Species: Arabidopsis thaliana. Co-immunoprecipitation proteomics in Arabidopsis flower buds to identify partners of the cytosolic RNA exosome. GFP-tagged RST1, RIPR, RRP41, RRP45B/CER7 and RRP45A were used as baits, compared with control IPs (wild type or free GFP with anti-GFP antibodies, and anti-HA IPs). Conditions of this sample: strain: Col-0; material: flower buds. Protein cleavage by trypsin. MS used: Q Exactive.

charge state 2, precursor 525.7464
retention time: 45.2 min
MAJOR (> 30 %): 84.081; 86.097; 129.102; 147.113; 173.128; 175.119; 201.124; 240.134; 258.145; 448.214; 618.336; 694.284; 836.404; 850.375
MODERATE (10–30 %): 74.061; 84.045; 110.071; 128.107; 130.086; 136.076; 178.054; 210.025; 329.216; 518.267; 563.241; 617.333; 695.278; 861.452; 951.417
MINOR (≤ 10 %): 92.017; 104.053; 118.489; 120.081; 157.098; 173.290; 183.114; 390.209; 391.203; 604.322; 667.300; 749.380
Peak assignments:
m/z 175.12: y1 +R
m/z 448.21: y4 +TGD
m/z 563.24: y5 +D
m/z 694.28: y6 +M
m/z 850.38: y8 +GV
m/z 951.42: y9 +T
m/z 201.12: b2 +VT
m/z 258.15: b3 +G
m/z 183.11: b2-H2O
m/z 240.13: b3-H2O
m/z 173.13: a2
m/z 129.10: internal GV-CO
m/z 157.10: internal GV
m/z 74.06: imm T
m/z 104.05: imm M
Rank 1: VTGVMDTGDR (prob. 99%)
Chemical formula: C41H71N13O17S
Calculated mass: 1049.4812 Da
Precursor error: -2.8 ppm
Explained intensity: 56%
Backbone bonds with an ion: 7 of 9
Residues the ladder does not order: T7-D9